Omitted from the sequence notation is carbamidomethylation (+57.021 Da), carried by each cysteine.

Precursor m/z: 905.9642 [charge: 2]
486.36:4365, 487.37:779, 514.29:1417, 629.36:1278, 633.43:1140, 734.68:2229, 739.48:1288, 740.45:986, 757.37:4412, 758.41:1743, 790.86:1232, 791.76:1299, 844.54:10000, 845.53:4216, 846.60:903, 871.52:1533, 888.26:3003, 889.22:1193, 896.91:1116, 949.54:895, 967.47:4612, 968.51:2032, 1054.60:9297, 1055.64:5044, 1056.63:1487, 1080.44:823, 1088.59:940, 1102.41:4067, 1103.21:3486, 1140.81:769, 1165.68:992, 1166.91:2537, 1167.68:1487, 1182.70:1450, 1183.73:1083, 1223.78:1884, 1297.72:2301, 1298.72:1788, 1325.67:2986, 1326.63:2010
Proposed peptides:
#1 DDIGLDQPLPNFPELK 0.99
PTMs: none
Formula: C82H127N19O27
Monoisotopic mass: 1809.9149 Da
Bond coverage: 7 of 15
Neutral mass: 1809.914 Da
Termini: one end was not made by the enzyme
Stretches of unproven order: D1-I3, G4-L5, P8-L9, P10-N11, P13-K16
Assignments: 844.54 is y7, 1054.60 is y9, 1055.64 is y9 iso1, 967.47 is b9, 757.37 is b7, 486.36 is y4, 845.53 is y7 iso1, 1325.67 is b12, 1297.72 is y11, 734.68 is y13^2, 968.51 is b9 iso1, 1326.63 is b12 iso1, 1298.72 is y11 iso1, 758.41 is b7 iso1, 1182.70 is y10, 514.29 is b5, 739.48 is b7-18, 629.36 is b6, 633.43 is y5, 896.91 is precursor-18^2, 1183.73 is y10 iso1, 1165.68 is y10-17, 949.54 is b9-18, 487.37 is y4 iso1

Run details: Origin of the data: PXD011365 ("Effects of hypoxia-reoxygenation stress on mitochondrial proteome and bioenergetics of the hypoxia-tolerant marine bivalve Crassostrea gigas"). The sample material stems from Magallana gigas. The sample: material: gill mitochondria; extract: phosphoprotein-enriched mitochondrial proteins. Protein cleavage by trypsin. Fragmentation by CID. Fragment tolerance: 0.5 m/z.